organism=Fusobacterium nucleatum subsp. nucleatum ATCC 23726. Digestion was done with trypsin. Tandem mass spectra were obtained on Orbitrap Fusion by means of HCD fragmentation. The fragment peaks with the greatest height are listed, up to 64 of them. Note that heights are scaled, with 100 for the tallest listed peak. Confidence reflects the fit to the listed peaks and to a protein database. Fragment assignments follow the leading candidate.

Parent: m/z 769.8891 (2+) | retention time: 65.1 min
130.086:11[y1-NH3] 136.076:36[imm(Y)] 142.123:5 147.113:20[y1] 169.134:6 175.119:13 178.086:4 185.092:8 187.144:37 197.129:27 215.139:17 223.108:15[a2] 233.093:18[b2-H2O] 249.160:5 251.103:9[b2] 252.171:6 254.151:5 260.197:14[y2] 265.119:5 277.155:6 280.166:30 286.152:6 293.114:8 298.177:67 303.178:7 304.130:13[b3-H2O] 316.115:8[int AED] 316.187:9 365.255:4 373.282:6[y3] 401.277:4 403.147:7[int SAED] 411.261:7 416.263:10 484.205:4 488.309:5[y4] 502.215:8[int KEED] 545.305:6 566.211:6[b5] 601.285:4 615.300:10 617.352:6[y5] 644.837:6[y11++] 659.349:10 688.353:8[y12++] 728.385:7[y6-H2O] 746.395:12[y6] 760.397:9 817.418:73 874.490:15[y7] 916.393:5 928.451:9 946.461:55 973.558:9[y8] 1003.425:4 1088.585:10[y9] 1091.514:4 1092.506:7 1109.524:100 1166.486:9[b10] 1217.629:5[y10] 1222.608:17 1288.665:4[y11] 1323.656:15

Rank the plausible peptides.
YSAEDVKEEDILK
Est. probability: 90%

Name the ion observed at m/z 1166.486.
m/z 1166.486 is b10: the first 10 residues (YSAEDVKEED), charge 1+.

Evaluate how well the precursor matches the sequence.
Calculation gives m/z 769.8829, hence an error of +8.1 ppm.

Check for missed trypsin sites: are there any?
The chain stayed uncut after K7, which makes 1.